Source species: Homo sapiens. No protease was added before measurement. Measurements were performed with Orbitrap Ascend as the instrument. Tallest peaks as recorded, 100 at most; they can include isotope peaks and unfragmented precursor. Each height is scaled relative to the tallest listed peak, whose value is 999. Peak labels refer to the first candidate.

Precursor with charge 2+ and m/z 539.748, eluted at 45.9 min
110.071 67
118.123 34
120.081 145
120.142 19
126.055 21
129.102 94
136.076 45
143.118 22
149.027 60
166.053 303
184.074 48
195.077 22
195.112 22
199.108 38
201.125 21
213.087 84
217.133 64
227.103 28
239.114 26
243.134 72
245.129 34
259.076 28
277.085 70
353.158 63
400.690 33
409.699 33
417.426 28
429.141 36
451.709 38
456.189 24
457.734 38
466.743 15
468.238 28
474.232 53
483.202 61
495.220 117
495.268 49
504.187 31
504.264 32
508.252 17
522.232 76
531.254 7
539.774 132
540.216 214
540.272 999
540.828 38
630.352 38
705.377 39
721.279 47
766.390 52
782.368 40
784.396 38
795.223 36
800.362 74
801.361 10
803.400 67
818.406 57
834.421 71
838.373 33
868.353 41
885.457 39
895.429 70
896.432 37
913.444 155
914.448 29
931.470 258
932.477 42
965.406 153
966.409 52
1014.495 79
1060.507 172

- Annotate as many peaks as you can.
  [(166.053, "y1"), (721.279, "y6"), (868.353, "y7"), (965.406, "y8"), (483.202, "y8 2+"), (495.268, "b4"), (784.396, "b7"), (913.444, "b8"), (277.085, "y2-H2O"), (766.390, "b7-H2O"), (895.429, "b8-H2O"), (110.071, "imm(H)"), (120.081, "imm(F)"), (896.432, "b8-H2O isotope"), (914.448, "b8 isotope"), (966.409, "y8 isotope")]

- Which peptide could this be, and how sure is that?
  LPFHTSTEM(ox) 99%

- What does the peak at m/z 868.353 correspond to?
  m/z: 868.353 | Ion: y7 | Description: the last 7 residues (FHTSTEM), charge 1+

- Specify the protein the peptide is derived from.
  Short-chain dehydrogenase/reductase 3 (DHRS3, O75911), residues 218 to 226.